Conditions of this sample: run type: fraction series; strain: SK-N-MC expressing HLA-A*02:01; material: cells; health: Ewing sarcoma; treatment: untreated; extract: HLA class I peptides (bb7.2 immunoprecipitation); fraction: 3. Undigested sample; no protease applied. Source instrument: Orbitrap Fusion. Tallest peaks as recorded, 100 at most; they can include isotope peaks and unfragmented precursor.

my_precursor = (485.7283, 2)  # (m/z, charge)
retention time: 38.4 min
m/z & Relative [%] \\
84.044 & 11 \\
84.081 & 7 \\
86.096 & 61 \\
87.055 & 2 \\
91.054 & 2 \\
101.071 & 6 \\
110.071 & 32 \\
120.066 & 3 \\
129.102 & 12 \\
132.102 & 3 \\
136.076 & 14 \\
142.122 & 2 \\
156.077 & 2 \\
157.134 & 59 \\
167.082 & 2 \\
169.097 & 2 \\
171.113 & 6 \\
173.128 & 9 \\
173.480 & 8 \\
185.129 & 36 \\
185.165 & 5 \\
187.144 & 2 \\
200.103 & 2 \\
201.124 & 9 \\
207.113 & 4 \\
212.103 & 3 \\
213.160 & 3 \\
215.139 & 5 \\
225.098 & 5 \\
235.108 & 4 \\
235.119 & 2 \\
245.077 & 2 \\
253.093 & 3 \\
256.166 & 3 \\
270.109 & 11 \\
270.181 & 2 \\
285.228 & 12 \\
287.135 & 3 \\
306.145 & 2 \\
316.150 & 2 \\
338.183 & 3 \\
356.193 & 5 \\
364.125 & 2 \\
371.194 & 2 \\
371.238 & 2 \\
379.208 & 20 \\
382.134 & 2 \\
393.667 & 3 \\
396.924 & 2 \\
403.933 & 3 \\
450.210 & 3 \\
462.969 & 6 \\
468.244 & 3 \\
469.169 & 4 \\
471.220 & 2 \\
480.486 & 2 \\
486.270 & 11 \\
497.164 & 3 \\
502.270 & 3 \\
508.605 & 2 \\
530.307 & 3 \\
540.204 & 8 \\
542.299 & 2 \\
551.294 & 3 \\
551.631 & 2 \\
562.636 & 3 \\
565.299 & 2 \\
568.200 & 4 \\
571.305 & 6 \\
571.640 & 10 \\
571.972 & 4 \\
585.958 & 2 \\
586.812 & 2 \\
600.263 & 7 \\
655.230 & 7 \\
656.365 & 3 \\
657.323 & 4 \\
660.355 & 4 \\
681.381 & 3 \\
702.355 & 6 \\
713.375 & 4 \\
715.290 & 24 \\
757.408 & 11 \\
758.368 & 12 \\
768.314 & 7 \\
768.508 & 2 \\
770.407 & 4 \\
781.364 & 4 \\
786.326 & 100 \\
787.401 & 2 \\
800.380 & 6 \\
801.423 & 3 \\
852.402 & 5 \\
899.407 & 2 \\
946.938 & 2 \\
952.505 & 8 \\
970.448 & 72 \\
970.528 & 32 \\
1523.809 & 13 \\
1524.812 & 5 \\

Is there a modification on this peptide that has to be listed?
None to report.

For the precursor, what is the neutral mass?
The value is 969.442 Da, the product of (m/z − 1.00728) and 2.

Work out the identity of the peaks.
132.102 is y1, 356.193 is y3, 471.220 is y4, 600.263 is y5, 715.290 is y6, 786.326 is y7, 393.667 is y7++, 899.407 is y8, 450.210 is y8++, 185.129 is b2, 256.166 is b3, 371.194 is b4, 201.124 is y2-H2O, 338.183 is y3-H2O, 768.314 is y7-H2O, 157.134 is a2, 970.448 is prec, 225.098 is HS internal, 245.077 is DE internal, 253.093 is DH internal, 364.125 is EDH-H2O internal, 382.134 is EDH internal, 469.169 is EDHS internal, 497.164 is DEDH internal, 84.044 is E-H2O immonium, 86.096 is L/I immonium, 110.071 is H immonium

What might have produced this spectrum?
1) ALADEDHSL - 99%

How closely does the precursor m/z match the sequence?
Error +1.8 ppm vs. calculated m/z 485.7274.

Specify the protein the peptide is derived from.
WD repeat and FYVE domain-containing protein 3 (WDFY3, Q8IZQ1), residues 911 to 919.